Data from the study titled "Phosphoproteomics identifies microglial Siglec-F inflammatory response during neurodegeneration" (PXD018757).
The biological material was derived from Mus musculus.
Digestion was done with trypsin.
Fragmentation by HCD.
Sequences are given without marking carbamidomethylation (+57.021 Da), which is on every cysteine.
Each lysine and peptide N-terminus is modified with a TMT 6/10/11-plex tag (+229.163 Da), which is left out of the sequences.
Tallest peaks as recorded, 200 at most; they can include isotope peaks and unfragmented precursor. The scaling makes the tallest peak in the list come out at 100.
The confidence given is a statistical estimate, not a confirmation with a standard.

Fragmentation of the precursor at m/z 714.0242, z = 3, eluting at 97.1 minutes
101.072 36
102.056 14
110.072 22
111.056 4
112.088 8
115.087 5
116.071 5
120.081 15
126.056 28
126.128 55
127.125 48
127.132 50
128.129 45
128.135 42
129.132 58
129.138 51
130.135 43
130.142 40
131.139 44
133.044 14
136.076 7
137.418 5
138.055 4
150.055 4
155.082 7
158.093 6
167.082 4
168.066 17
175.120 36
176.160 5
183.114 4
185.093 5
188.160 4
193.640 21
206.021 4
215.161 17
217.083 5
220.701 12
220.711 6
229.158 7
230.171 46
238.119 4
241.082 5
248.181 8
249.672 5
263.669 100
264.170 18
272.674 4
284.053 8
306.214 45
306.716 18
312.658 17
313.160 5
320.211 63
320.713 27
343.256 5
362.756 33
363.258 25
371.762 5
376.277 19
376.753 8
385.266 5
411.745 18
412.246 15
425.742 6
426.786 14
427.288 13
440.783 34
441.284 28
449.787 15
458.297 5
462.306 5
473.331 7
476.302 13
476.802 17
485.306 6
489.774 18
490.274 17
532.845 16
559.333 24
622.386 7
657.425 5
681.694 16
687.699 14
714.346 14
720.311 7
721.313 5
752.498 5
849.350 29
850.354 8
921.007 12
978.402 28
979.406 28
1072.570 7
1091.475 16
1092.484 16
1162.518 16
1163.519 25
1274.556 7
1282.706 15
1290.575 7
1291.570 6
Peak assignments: 263.669 is b3-H3PO4++; 320.211 is b4-H3PO4++; 129.132 is reporter; 126.128 is reporter; 129.138 is reporter; 127.132 is reporter; 127.125 is reporter; 230.171 is intact tag; 128.129 is reporter; 131.139 is reporter; 130.135 is reporter; 128.135 is reporter; 130.142 is reporter; 101.072 is immonium Q; 175.120 is y1; 440.783 is b6-H3PO4++; 849.350 is y6; 978.402 is y7; 441.284 is b6-H3PO4++ iso1; 979.406 is y7 iso1; 320.713 is b4-H3PO4++ iso1; 193.640 is b1++; 489.774 is b6++; 264.170 is b3-H3PO4++ iso1; 312.658 is b3++; 490.274 is b6++ iso1; 1092.484 is y8 iso1; 1162.518 is y9; 1091.475 is y8; 532.845 is b8-H3PO4++; 102.056 is immonium E; 133.044 is immonium C(cam); 476.302 is b7-H3PO4++; 112.088 is immonium R-NH3; 376.753 is b5-H3PO4++; 850.354 is y6 iso1; 720.311 is y5; 1290.575 is y10; 229.158 is b2++; 158.093 is y1-NH3; 425.742 is b5++; 1291.570 is y10 iso1; 721.313 is y5 iso1; 313.160 is b3++ iso1; 752.498 is b5-H3PO4
Possible identities:
1. RAS(ph)LLQAIEECQQER, firm, 99%
Molecular formula: C82[13C]4H148N26[15N]O32PS
Monoisotopic mass: 2139.0347 Da
Mass error: +7.5 ppm
Backbone bonds with an ion: 10 of 14
From protein: Tripartite motif-containing protein 46 (Trim46, Q7TNM2)
Observed mass: 2139.051 Da